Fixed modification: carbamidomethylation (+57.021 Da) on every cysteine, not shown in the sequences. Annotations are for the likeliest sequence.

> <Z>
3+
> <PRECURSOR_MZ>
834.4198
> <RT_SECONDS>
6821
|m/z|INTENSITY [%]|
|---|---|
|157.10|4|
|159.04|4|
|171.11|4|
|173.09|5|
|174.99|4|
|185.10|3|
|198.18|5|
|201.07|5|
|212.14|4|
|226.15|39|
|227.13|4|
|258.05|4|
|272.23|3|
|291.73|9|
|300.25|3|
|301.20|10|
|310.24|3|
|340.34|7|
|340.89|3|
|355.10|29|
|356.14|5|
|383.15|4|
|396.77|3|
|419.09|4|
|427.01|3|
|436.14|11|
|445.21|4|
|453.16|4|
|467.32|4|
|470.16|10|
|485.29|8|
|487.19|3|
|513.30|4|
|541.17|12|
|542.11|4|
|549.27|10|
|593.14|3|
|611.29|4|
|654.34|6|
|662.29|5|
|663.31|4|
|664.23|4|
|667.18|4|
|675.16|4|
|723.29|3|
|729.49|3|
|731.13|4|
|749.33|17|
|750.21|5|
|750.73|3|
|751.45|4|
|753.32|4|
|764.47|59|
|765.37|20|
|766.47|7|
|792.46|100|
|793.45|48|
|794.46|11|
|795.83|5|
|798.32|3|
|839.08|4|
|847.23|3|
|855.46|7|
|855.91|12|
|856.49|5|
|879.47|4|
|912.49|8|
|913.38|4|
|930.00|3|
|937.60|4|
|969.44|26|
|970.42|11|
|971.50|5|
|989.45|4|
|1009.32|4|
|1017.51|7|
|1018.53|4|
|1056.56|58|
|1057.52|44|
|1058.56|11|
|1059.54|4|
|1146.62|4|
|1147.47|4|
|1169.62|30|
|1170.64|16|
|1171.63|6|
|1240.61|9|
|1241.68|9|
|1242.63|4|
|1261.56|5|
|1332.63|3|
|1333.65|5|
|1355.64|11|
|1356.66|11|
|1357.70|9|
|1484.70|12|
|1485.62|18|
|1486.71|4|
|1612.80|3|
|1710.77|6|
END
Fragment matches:
y3+	436.14
y4+	549.27
y6+	749.33
y7+	912.49
y8+	969.44
y9+	1056.56
y10+	1169.62
y11+	1240.61
y12+	1355.64
y13+	1484.70
y14+	1612.80
y15++	855.91
b3+	301.20
b6++	291.73
b8+	792.46
b8++	396.77
b9++	445.21
b10+	1017.51
b11+	1146.62
b12+	1261.56
b13+	1332.63
b14++	723.29
y1-H2O+	157.10
b5-H2O+	467.32
a8+	764.47
y6+ 13C	750.21
b8+ 13C	793.45
y7+ 13C	913.38
y8+ 13C	970.42
b10+ 13C	1018.53
y9+ 13C	1057.52
y10+ 13C	1170.64
y11+ 13C	1241.68
y12+ 13C	1356.66
Potential peptides:
1) SGRPSPPIPQEN(deam)AISGYSLLTCR, 98%
Formula: C107H173N31O36S
Calculated monoisotopic mass: 2500.2380 Da
Mass error: -0.2 ppm
Intensity explained: 59%
Backbone bonds with an ion: 14 of 22
Protein match: Plasma kallikrein (Klkb1, P26262)
Protein positions: 263-285
Taxon: Mus musculus
Order taken from the database: S1-R3, P4-P6, P7-I8, S18-L19, T21-R23

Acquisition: In terms of species, the sample is from Mus musculus. Protein digestion was performed with trypsin. Fragment m/z values are accurate only to about 0.5.